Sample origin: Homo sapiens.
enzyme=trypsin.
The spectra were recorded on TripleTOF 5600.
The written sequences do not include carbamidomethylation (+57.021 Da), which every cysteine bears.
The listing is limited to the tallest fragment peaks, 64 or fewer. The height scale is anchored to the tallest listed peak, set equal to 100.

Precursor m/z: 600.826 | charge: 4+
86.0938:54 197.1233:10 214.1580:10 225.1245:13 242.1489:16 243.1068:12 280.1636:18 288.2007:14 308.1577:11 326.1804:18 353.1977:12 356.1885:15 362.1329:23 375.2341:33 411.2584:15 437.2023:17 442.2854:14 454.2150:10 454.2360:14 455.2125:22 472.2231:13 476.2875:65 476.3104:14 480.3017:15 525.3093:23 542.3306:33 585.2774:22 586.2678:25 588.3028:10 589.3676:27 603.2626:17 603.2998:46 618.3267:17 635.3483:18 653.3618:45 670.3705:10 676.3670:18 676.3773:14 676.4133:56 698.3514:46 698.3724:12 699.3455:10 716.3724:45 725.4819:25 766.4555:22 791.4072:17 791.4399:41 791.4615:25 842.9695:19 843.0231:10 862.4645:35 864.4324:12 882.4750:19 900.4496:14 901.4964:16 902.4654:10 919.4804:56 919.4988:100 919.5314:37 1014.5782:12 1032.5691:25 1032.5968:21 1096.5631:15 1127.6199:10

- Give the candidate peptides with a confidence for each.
    QLTEMLPSILNQLGADSLTSLR	99%

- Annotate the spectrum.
  m/z 86.0938: Imm-L/I
m/z 214.1580: a2
m/z 225.1245: b2-NH3
m/z 242.1489: b2
m/z 243.1068: int. NQ
m/z 288.2007: y2
m/z 375.2341: y3
m/z 411.2584: int. LPSI
m/z 454.2360: b4-H2O
m/z 455.2125: b4-NH3
m/z 476.2875: y4
m/z 585.2774: b5-H2O
m/z 589.3676: y5
m/z 653.3618: int. PSILNQ
m/z 698.3514: b6-H2O
m/z 699.3455: b6-NH3
m/z 716.3724: b6
m/z 791.4399: y7
m/z 842.9695: y16++
m/z 862.4645: y8
m/z 900.4496: b8
m/z 902.4654: y9-NH3
m/z 919.4804: y9
m/z 1032.5691: y10
m/z 1127.6199: y21-H2O++

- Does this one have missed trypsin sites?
  No site was missed.

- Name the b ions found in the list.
  b2, b6 and b8.

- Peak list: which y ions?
  y2, y3, y4, y5, y7, y8, y9, y10 and y16.

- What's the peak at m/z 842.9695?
  What appears at m/z 842.9695 is y16++, namely the last 16 residues (PSILNQLGADSLTSLR), charge 2+.